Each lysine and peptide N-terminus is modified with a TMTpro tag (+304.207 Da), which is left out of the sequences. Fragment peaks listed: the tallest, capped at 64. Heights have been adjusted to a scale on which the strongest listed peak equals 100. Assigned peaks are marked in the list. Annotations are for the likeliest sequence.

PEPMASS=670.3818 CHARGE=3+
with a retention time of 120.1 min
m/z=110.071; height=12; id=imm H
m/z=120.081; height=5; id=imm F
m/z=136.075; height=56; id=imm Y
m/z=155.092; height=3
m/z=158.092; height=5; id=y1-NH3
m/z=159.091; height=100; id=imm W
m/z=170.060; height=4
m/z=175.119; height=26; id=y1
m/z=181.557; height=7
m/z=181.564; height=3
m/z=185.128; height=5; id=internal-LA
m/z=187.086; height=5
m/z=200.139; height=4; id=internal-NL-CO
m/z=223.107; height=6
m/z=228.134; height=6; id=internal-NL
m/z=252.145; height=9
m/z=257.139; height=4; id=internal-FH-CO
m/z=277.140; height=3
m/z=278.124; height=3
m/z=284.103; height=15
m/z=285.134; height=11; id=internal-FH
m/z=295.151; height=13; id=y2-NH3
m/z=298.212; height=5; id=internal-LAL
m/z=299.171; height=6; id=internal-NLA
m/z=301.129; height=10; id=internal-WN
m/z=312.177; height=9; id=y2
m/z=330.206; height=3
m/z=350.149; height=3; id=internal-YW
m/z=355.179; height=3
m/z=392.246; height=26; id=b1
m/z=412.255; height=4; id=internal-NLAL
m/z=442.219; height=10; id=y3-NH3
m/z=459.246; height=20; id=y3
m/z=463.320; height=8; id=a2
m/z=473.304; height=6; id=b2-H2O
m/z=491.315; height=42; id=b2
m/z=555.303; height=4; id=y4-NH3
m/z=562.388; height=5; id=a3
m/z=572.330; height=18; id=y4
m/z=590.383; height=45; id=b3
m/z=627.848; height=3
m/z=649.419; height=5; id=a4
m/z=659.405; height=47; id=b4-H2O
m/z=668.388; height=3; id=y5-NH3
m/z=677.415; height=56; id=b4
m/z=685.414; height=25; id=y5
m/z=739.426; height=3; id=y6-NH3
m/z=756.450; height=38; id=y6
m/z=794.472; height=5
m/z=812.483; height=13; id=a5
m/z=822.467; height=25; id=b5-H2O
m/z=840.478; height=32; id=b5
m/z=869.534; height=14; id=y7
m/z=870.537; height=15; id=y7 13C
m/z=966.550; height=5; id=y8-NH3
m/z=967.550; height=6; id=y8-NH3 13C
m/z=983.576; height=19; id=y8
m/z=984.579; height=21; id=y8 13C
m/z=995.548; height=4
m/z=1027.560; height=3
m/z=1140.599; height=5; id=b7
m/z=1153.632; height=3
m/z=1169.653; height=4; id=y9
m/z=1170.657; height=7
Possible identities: {"SVVSYWNLALIFHR": 0.99}
Mods: only the fixed ones
Monoisotopic mass: 2008.1219 Da
Precursor error: +0.8 ppm
Cleavages seen: 13 of 13

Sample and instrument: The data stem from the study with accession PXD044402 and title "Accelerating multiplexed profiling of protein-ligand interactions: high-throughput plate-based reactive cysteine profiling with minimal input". The sample was prepared from Homo sapiens. enzyme=trypsin. Fragmentation by HCD; spectra measured on Orbitrap Eclipse.